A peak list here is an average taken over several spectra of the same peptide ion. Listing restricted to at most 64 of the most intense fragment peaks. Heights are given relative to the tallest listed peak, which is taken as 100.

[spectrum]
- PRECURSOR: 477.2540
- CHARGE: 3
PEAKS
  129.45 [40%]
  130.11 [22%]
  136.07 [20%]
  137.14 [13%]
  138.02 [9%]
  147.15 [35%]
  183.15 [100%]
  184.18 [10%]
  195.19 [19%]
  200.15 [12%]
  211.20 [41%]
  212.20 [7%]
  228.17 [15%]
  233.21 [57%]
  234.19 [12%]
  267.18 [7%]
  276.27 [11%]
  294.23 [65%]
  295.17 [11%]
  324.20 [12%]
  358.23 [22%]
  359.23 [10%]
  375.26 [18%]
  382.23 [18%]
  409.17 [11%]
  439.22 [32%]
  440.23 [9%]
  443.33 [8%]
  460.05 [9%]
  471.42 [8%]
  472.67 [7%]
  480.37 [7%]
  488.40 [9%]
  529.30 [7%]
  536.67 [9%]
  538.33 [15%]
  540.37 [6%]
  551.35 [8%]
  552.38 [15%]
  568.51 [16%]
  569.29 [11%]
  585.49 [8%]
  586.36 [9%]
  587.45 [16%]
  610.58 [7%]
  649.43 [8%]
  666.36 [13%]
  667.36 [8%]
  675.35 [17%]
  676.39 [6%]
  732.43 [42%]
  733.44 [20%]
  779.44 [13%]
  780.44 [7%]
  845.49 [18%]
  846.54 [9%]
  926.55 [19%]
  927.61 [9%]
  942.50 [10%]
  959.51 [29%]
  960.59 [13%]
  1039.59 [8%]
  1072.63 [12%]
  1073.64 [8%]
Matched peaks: {"y1 +K": 147.15, "y2 +F": 294.23, "y3 +D": 409.17, "y4 +E": 538.33, "y5 +H": 675.35, "y6 +G": 732.43, "y7 +I": 845.49, "y8 +N": 959.51, "y8²⁺": 480.37, "y9 +L": 1072.63, "y10²⁺ +F": 610.58, "b2 +PL": 211.20, "b3 +F": 358.23, "b5 +LN": 585.49, "y1-NH3": 130.11, "y2-H2O": 276.27, "y8-NH3": 942.50, "a2": 183.15, "a4": 443.33, "y5 13C": 676.39, "y6 13C": 733.44, "y7 13C": 846.54, "y8 13C": 960.59, "y9 13C": 1073.64}
Proposed sequence: PLFLNIGHEDFK, probability 99%
Modified residues: none
Molecular formula: C68H100N16O18
Calculated mass: 1428.7402 Da
Order not fixed by the main ion series: P1-L2

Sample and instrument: The sample was taken from Zea mays. Fragmentation mode: HCD. Fragment tolerance: 0.5 m/z.